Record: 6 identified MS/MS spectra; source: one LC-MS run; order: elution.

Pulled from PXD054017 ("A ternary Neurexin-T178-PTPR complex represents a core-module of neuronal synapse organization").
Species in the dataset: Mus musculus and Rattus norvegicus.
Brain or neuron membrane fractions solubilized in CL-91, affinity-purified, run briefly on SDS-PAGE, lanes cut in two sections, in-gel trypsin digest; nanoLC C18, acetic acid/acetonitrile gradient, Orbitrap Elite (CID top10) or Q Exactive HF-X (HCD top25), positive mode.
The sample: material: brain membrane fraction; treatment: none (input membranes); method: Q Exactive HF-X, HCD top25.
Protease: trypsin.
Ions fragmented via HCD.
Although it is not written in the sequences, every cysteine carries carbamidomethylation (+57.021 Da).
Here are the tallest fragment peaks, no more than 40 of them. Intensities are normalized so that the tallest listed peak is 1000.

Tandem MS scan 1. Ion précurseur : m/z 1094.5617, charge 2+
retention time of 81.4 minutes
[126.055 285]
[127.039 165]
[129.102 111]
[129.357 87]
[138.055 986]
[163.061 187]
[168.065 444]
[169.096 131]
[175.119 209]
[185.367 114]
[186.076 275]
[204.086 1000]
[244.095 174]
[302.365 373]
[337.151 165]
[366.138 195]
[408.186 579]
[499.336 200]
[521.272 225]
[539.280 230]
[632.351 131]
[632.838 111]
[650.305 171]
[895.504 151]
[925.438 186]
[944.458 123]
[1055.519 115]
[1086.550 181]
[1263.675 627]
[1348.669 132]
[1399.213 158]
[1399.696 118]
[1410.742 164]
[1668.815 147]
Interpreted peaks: 175.119 y1, 337.151 b3, 408.186 b4, 499.336 y4, 521.272 b5, 539.280 PALEQ internal, 632.351 y12++, 650.305 b6, 895.504 y8, 925.438 b8, 1263.675 y12, 1410.742 y13
Assignment: [Gln->pyro-Glu]-QQPALEQFPEAAAHSTPVKR
Reliability: probable
Mods: cyclisation to pyroglutamate on the N-terminus
Molecular formula: C97H150N28O30
Mass error: +0.7 ppm

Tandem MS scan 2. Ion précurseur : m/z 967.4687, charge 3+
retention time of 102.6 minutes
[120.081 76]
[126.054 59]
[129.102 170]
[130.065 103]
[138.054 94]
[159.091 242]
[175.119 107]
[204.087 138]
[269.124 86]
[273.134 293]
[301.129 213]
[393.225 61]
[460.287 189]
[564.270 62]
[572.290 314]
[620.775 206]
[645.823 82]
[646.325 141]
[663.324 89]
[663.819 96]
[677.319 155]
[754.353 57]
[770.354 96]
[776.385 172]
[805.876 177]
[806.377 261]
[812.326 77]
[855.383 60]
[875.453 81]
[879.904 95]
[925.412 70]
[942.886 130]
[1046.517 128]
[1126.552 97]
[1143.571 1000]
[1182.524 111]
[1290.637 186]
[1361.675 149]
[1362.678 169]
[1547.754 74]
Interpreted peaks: 120.081 imm F, 159.091 imm W, 175.119 y1, 269.124 PGN internal, 273.134 a2, 301.129 b2, 460.287 y4, 572.290 y11++, 620.775 b10++, 645.823 y12++, 677.319 b11++, 770.354 b12++, 776.385 y7, 805.876 b13++, 806.377 b13++ 13C, 875.453 y8, 1046.517 y10, 1126.552 y11-NH3, 1143.571 y11, 1290.637 y12, 1361.675 y13, 1362.678 y13 13C, 1547.754 y14
Assignment: NWKPYHQDGNIWAFPGNVNSDSVVR
Reliability: probable
Mods: none
Molecular formula: C131H186N38O38
Mass error: +1.8 ppm

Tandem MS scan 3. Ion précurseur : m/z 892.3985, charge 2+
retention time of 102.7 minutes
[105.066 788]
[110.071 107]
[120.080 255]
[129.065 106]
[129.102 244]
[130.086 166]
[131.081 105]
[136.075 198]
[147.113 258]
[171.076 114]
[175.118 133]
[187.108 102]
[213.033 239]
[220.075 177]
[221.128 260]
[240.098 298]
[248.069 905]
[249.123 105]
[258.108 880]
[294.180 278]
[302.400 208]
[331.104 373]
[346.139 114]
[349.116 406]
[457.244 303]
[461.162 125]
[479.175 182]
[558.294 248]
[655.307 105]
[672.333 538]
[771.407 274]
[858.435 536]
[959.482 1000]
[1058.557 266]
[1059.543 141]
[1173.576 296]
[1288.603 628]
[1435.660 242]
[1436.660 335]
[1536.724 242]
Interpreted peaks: 120.080 imm F, 129.102 y1-H2O, 130.086 y1-NH3, 136.075 imm Y, 147.113 y1, 187.108 SV internal, 220.075 a2, 221.128 TF-CO internal, 248.069 b2, 249.123 TF internal, 294.180 y2, 331.104 b3-H2O, 349.116 b3, 457.244 y3, 479.175 TFDD internal, 558.294 y4, 655.307 y5-NH3, 672.333 y5, 771.407 y6, 858.435 y7, 959.482 y8, 1058.557 y9, 1059.543 y9 13C, 1173.576 y10, 1288.603 y11, 1435.660 y12, 1436.660 y12 13C, 1536.724 y13
Assignment: SCTFDDVTSVNTYFK
Reliability: secure
Mods: only the fixed ones
Molecular formula: C78H114N18O28S
Mass error: +3.0 ppm

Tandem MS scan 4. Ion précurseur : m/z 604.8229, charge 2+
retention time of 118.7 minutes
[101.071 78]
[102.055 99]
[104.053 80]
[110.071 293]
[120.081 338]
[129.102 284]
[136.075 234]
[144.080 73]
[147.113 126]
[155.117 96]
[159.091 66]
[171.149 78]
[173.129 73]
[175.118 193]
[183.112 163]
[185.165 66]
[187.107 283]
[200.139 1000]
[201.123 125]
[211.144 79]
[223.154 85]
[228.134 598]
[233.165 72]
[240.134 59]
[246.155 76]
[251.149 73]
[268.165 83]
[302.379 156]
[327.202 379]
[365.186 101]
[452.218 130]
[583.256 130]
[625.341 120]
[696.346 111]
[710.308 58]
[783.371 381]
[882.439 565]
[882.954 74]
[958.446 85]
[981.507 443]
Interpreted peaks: 104.053 imm M, 129.102 y1-H2O, 147.113 y1, 173.129 SL-CO internal, 183.112 SL-H2O internal, 187.107 VS internal, 200.139 a2, 201.123 SL internal, 228.134 b2, 327.202 b3, 365.186 y3, 452.218 y4, 583.256 y5, 696.346 y6, 783.371 y7, 882.439 y8, 981.507 y9
Assignment: NLVVSLMSSMK
Reliability: secure
Mods: none
Molecular formula: C51H93N13O16S2
Mass error: +0.6 ppm

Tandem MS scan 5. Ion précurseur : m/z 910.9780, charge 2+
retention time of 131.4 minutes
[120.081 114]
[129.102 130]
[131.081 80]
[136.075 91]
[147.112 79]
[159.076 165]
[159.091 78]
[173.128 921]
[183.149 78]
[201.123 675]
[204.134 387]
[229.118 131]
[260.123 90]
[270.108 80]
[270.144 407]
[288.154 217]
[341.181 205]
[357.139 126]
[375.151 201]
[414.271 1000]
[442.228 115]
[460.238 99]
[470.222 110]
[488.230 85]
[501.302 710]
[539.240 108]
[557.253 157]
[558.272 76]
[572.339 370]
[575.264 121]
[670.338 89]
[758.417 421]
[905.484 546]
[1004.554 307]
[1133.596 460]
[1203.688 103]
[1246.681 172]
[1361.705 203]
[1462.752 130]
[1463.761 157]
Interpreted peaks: 120.081 imm F, 129.102 y1-H2O, 131.081 SA-CO internal, 147.112 y1, 159.076 SA internal, 159.091 imm W, 173.128 a2, 201.123 b2, 204.134 y2, 229.118 DI internal, 260.123 SAT internal, 270.144 b3-H2O, 288.154 b3, 341.181 b4-H2O, 375.151 SATD internal, 414.271 y4, 442.228 b5-H2O, 460.238 b5, 501.302 y5, 557.253 b6-H2O, 572.339 y6, 575.264 b6, 670.338 b7-H2O, 758.417 y7, 905.484 y8, 1004.554 y9, 1133.596 y10, 1246.681 y11, 1361.705 y12, 1462.752 y13, 1463.761 y13 13C
Assignment: SLSATDIEVFWASPIGK
Reliability: secure
Mods: none
Molecular formula: C84H129N19O26
Mass error: +3.2 ppm

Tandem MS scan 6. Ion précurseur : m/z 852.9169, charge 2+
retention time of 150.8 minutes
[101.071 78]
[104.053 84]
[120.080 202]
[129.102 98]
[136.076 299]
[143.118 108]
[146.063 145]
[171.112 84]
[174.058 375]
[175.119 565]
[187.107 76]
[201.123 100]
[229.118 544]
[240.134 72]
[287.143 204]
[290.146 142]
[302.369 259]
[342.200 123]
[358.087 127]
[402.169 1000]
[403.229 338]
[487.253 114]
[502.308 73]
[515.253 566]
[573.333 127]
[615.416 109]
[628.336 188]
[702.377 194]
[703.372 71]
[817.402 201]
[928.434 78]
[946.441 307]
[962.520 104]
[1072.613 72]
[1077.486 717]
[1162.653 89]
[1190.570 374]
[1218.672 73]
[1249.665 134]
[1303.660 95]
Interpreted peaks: 104.053 imm M, 143.118 AV-CO internal, 146.063 a1, 171.112 AV internal, 174.058 b1, 175.119 y1, 201.123 LD-CO internal, 229.118 LD internal, 287.143 b2, 290.146 y2, 342.200 LDL internal, 402.169 b3, 403.229 y3, 487.253 a4, 515.253 b4, 573.333 y5, 628.336 b5, 702.377 y6, 703.372 y6 13C, 817.402 y7, 928.434 y8-H2O, 946.441 y8, 1077.486 y9, 1190.570 y10, 1303.660 y11
Assignment: [Acetyl]-MLDLLMEDEAVLDR
Reliability: secure
Mods: acetylation on the N-terminus
Molecular formula: C72H121N17O26S2
Mass error: +4.8 ppm